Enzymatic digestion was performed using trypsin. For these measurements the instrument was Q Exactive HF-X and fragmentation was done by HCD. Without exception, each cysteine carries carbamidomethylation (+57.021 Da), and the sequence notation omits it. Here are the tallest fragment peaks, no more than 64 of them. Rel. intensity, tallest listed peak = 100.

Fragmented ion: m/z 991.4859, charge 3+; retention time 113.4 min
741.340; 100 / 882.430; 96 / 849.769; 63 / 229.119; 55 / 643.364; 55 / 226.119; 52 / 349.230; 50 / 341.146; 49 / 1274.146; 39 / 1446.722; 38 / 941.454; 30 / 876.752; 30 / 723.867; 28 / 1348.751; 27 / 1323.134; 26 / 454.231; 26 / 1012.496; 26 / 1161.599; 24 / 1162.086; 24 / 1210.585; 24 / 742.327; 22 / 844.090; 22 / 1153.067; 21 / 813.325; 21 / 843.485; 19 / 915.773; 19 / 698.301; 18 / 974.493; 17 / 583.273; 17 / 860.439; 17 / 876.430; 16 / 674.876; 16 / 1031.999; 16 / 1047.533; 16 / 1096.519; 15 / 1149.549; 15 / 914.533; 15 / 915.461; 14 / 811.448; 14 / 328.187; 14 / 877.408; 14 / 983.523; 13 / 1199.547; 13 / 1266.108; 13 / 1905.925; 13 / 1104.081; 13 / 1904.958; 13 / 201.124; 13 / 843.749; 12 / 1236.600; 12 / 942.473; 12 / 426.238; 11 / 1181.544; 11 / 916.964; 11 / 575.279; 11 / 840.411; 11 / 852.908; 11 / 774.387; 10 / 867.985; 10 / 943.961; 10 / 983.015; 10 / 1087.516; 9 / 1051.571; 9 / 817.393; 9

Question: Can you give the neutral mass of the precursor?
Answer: By the relation M = (m/z − 1.00728) × 3, M is 2971.436 Da.

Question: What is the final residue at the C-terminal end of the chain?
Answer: Arginine [R].

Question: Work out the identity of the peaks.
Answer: {"349.230": "y3+", "741.340": "y6+", "840.411": "y7+", "941.454": "y8+", "1012.496": "y9+", "1149.549": "y10+", "575.279": "y10++", "1236.600": "y11+", "1446.722": "y13+", "723.867": "y13++", "774.387": "y14++", "860.439": "y16++", "916.964": "y17++", "974.493": "y18++", "1031.999": "y19++", "1096.519": "y20++", "1153.067": "y21++", "1210.585": "y22++", "1323.134": "y24++", "882.430": "y24+++", "229.119": "b2+", "328.187": "b3+", "643.364": "y6-H3PO4+", "843.485": "y8-H3PO4+", "1051.571": "y10-H3PO4+", "1348.751": "y13-H3PO4+", "674.876": "y13-H3PO4++", "811.448": "y16-H3PO4++", "867.985": "y17-H3PO4++", "983.015": "y19-H3PO4++", "1047.533": "y20-H3PO4++", "1087.516": "y20-H2O++", "1104.081": "y21-H3PO4++", "1161.599": "y22-H3PO4++", "1266.108": "y23-NH3++", "1274.146": "y24-H3PO4++", "201.124": "a2+", "226.119": "internal PQ", "341.146": "internal PQD", "426.238": "internal TVPQ", "454.231": "internal PQDL", "583.273": "internal PQDLE", "698.301": "internal PQDLED", "983.523": "y19-H3PO4++ isotope"}

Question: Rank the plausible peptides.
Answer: {"IDVPQDLEDDLTATPLSHATVPQS(ph)PAR(+6)": "99%"}